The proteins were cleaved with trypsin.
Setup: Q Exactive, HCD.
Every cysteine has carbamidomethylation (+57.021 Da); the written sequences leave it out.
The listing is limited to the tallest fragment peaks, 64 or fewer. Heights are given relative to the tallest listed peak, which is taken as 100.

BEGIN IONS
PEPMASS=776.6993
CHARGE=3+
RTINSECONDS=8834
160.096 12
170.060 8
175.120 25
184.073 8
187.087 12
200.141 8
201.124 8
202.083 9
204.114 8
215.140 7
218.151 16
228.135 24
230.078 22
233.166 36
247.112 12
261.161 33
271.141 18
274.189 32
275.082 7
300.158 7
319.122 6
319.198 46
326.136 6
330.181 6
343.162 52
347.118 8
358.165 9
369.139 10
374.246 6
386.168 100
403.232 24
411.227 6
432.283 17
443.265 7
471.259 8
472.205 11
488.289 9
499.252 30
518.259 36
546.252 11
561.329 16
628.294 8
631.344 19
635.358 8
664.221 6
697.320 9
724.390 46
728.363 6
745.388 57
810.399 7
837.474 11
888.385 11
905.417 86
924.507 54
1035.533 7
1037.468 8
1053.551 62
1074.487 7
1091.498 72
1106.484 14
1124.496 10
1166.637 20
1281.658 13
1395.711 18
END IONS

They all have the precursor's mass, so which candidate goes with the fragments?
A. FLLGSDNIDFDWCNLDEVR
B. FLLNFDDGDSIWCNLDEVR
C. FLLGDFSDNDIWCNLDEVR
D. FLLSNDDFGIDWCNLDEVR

B: FLLNFDDGDSIWCNLDEVR. In terms of matched b and y ions, the counts are 11 for A, 15 for B, 12 for C and 11 for D.

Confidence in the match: near certain, 99%
Fragment annotation: y(1)+ at 175.120; internal-LN-CO at 200.141; internal-SI at 201.124; internal-LN at 228.135; a(2)+ at 233.166; b(2)+ at 261.161; y(2)+ at 274.189; internal-CN at 275.082; internal-WC-CO at 319.122; internal-NLD at 343.162; internal-WC at 347.118; internal-LDE at 358.165; b(3)+ at 374.246; y(3)+ at 403.232; b(4)-NH3+ at 471.259; internal-NLDE at 472.205; b(4)+ at 488.289; y(4)+ at 518.259; y(8)++ at 546.252; y(5)+ at 631.344; b(5)+ at 635.358; y(6)-NH3+ at 728.363; y(6)+ at 745.388; y(7)-NH3+ at 888.385; y(7)+ at 905.417; b(9)+ at 1037.468; y(8)+ at 1091.498; b(10)-H2O+ at 1106.484; b(10)+ at 1124.496